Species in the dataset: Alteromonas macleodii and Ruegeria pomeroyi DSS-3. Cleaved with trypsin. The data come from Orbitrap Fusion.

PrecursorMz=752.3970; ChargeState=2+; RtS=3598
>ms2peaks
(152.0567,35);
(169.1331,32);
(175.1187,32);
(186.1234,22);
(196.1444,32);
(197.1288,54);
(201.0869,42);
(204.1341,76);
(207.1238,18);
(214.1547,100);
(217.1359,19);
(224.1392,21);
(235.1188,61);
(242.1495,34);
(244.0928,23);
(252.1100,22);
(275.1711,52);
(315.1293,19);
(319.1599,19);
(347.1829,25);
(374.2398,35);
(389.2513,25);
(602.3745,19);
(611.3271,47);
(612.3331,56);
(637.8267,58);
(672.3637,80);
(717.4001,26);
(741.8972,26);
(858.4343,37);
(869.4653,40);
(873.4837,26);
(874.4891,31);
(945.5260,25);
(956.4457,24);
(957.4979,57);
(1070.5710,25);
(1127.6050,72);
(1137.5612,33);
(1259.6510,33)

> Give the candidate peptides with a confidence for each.
AAPHGIVADAPDTIR
Chance of being right: 0.99
Other possibilities: none close

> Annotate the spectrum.
175.1187 is y1+, 389.2513 is y3+, 672.3637 is y6+, 717.4001 is b8+, 858.4343 is y8+, 957.4979 is y9+, 1070.5710 is y10+, 1127.6050 is y11+

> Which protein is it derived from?
Hpr serine kinase/phosphatase domain protein (SPO0712, Q5LVI9, Ruegeria pomeroyi), residues 82 to 96.

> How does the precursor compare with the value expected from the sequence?
That is an error of -3.1 ppm, since the calculated m/z is 752.3993.

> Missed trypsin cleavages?
There are none.

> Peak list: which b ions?
b8.